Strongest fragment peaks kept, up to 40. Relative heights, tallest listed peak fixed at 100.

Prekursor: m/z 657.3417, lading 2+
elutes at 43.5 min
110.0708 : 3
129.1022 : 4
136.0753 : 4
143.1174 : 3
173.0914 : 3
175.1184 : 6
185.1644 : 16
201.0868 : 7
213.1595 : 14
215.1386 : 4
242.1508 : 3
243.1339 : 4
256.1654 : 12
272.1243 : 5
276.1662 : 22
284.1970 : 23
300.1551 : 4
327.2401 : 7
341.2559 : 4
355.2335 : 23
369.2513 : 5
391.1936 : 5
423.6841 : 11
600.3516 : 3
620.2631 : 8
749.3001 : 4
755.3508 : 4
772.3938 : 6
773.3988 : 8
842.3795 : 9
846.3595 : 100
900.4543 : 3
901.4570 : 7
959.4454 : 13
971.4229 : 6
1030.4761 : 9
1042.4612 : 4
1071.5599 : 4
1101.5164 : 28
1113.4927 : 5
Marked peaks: 846.3595 [y(8)], 1101.5164 [y(11)], 284.1970 [b(3)], 355.2335 [b(4)], 276.1662 [y(2)], 185.1644 [a(2)], 213.1595 [b(2)], 959.4454 [y(9)], 256.1654 [int(IAA)], 423.6841 [y(8)(2+)], 1030.4761 [y(10)], 620.2631 [y(6)], 327.2401 [a(4)], 175.1184 [y(1)], 391.1936 [y(3)], 369.2513 [int(IAAL)], 749.3001 [y(7)]
Match: VIAALPEGGDDTR (confidence 0.99)
Mods: none
Precursor error: +5.0 ppm
Bonds covered: 9 of 12
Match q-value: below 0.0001
Source protein: Rhoptry kinase family protein ROP20 (ROP20, A0A125YSX4)
Residues: 483-495
Taxon: Toxoplasma gondii
Neutral mass: 1312.669 Da
Stretches of unproven order: V1-I2, G8-D10

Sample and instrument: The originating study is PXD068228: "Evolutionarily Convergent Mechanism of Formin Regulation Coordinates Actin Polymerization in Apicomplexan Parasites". Source organism: Toxoplasma gondii ME49. The sample: strain: ME49; extract: in-gel tryptic digest. The protease here was trypsin. Mass spectrometer used: Orbitrap Eclipse.